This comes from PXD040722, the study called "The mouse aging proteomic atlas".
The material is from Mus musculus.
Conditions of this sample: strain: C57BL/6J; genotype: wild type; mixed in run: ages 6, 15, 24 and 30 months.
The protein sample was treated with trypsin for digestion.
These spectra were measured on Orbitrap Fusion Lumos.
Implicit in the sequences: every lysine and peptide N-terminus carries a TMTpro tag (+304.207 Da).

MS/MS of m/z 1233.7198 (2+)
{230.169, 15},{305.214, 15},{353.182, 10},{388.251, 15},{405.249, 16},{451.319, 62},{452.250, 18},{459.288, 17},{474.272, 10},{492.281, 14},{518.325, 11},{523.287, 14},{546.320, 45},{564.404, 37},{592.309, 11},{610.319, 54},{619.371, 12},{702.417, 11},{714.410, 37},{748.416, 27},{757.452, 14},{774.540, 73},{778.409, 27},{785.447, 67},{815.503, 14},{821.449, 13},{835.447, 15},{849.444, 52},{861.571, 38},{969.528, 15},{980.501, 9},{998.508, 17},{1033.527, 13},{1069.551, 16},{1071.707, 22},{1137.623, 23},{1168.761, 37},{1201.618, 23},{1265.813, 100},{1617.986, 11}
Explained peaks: y1 = 451.319, y2 = 564.404, y4 = 774.540, y5 = 861.571, y7 = 1071.707, y8 = 1168.761, y9 = 1265.813, y13 = 1617.986, b1 = 452.250, b2 = 523.287, b3 = 610.319, b5 = 778.409, b6 = 849.444, b8 = 1033.527, b10 = 1201.618, b2-CH4SO = 459.288, b3-CH4SO = 546.320, b3-H2O = 592.309, b5-CH4SO = 714.410, b6-CH4SO = 785.447, b8-CH4SO = 969.528, b10-CH4SO = 1137.623, a6 = 821.449, int(APSP) = 353.182, int(PPPI) = 405.249, int(PPPIS) = 492.281, tag ion = 305.214
Matches:
  M(ox)ASPAAPSPAPPPISPIIK (99%)
Mods: oxidation on M1
Molecular formula: C101[13C]14H190N22[15N]4O30S
Calculated mass: 2465.4213 Da
Matched intensity: 82%
Cleavages seen: 13 of 18
Protein's organism: Mus musculus
Stretches of unproven order: P4-A5, P7-S8, P9-A10, P13-I14, P16-I17